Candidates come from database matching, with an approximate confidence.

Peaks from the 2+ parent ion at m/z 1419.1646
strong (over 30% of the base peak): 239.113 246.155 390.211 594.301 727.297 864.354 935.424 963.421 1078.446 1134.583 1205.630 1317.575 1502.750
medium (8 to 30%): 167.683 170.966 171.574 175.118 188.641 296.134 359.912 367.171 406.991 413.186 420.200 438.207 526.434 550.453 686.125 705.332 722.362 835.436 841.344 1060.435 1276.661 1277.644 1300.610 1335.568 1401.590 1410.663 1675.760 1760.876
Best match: THGAASSDHVDKEPEAAGLELQGFGWK
Reliability: 99%
Modifications: none | Intensity explained: 64% | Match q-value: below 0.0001 | Protein match: Catalase-peroxidase (katG, A5FD11) | Residues: 293-319 | Neutral mass: 2836.315 Da | Order not fixed by the main ion series: T1-H2, S6-D8, K12-E13, P14-E15, G18-E20, G23-F24, G25-K27
Ions assigned:
- b_2, 239.113
- b_3, 296.134
- b_4, 367.171
- y_3, 390.211
- b_5-H2O, 420.200
- b_5, 438.207
- y_5, 594.301
- y_6-NH3, 705.332
- y_6, 722.362
- b_8, 727.297
- y_7, 835.436
- b_9, 864.354
- a_10, 935.424
- b_10, 963.421
- b_11-H2O, 1060.435
- b_11, 1078.446
- y_10, 1134.583
- y_11, 1205.630
- y_12, 1276.661
- b_13-H2O, 1317.575
- precursor-NH3(2+), 1410.663
- y_14, 1502.750

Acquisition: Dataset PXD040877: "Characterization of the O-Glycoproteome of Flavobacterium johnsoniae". The origin of the sample is Flavobacterium johnsoniae UW101. Experimental condition: strain: UW101; material: soluble fraction; extract: SDS-PAGE gel bands, trypsin digest. The protein sample was treated with trypsin for digestion. The mass spectrometer used for acquisition was Orbitrap Fusion Lumos.